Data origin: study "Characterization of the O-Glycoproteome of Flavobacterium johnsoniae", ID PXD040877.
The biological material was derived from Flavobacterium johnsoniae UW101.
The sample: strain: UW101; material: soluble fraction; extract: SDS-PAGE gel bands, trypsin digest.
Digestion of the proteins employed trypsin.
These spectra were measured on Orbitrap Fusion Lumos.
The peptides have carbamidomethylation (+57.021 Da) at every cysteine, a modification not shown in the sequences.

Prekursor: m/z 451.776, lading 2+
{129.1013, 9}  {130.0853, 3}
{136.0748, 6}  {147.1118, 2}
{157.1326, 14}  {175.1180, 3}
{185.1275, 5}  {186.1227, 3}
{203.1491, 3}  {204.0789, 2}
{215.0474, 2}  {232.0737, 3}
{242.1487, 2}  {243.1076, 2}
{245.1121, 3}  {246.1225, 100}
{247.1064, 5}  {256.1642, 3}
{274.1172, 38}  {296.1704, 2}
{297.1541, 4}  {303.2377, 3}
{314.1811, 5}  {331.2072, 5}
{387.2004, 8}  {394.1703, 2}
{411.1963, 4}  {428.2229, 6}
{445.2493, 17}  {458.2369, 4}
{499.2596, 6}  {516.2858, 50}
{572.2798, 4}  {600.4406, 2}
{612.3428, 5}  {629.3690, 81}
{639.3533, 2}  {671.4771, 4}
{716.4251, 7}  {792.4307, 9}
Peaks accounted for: y(1)+ at 147.1118 | y(2)+ at 303.2377 | y(5)+ at 600.4406 | y(6)+ at 671.4771 | b(2)+ at 232.0737 | y(1)-H2O+ at 129.1013 | y(1)-NH3+ at 130.0853 | a(2)+ at 204.0789
Proposed sequence: ACALALK(+28.03)K - 0.40; else something unlisted - 0.60
Measured neutral mass: 901.537 Da